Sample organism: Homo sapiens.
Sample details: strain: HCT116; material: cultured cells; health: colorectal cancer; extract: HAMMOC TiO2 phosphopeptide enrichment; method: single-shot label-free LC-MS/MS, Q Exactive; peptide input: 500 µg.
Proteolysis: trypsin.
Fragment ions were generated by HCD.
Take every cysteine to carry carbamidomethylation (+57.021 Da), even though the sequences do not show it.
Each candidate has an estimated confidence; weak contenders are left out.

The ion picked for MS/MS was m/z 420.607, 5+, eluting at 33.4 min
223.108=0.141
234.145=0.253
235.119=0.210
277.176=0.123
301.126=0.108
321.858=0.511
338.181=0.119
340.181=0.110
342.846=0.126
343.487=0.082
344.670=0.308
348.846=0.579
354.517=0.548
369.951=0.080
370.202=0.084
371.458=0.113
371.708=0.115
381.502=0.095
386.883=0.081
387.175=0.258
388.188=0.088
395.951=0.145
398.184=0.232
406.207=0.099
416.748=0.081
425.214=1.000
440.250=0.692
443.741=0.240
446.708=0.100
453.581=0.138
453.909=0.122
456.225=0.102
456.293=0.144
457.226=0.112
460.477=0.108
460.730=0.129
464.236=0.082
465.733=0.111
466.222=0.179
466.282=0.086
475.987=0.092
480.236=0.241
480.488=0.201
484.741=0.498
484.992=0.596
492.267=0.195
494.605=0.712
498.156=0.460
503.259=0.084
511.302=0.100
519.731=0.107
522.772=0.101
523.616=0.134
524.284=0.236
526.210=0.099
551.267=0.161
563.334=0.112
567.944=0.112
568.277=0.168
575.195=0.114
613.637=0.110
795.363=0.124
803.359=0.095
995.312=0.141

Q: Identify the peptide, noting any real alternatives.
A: YPHIKDGEDLKDHSTESK, 0.99

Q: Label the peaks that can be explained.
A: y2 = 234.15; y6^2+ = 344.67; y9^3+ = 348.85; b3 = 398.18; b7^2+ = 406.21; y8-18^2+ = 457.23; y4 = 464.24; y8^2+ = 466.22; b9-17^2+ = 519.73; y9^2+ = 522.77; y5 = 551.27; y15^3+ = 567.94; y15^3+ isotope = 568.28; y16^3+ = 613.64; y7 = 803.36

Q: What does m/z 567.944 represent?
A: It is y15^3+ at m/z 567.944: the last 15 residues (IKDGEDLKDHSTESK), charge 3+.